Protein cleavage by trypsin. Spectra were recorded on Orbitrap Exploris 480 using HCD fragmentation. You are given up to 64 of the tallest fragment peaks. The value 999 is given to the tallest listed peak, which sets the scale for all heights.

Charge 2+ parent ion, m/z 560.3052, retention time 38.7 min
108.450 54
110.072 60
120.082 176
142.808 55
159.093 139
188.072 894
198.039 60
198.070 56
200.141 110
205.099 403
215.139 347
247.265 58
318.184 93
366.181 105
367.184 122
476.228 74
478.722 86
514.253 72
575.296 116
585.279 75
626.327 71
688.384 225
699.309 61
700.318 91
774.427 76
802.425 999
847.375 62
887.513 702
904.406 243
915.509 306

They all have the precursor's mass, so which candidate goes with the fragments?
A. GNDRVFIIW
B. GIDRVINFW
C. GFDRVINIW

Choice C, GFDRVINIW.

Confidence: 0.99
Identified fragments:
120.082,immonium F
159.093,immonium W
205.099,b2
318.184,y2
476.228,b4
575.296,b5
688.384,b6
774.427,a7
802.425,b7
887.513,a8
915.509,b8